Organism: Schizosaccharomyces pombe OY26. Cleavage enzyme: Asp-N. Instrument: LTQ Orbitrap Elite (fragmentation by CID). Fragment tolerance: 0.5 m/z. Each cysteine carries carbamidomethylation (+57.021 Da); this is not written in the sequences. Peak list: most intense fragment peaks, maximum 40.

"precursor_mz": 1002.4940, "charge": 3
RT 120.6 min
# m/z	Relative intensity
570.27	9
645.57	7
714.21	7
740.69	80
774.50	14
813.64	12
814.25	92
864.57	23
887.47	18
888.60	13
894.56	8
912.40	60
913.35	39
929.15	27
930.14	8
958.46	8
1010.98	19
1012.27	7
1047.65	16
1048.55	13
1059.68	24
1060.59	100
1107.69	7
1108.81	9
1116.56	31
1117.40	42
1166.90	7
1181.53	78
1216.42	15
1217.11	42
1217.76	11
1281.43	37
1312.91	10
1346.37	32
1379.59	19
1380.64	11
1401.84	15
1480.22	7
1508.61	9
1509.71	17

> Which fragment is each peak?
* 714.21 = y6
* 912.40 = y8
* 570.27 = y10++
* 740.69 = y13++
* 814.25 = y14++
* 864.57 = y15++
* 929.15 = y16++
* 1010.98 = y17++
* 1116.56 = y19++
* 1181.53 = y20++
* 1217.11 = y21++
* 1281.43 = y22++
* 645.57 = b6
* 774.50 = b7
* 887.47 = b8
* 1379.59 = b12
* 1047.65 = b18++
* 894.56 = y8-H2O
* 1107.69 = y19-H2O++
* 1508.61 = b13-H2O
* 958.46 = a9 or y25-H2O+++
* 888.60 = b8 M+1
* 913.35 = y8 M+1
* 1380.64 = b12 M+1

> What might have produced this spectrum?
DSLEEAEIVYETFPGWKVPTTGITHW
Confidence in the match: 99%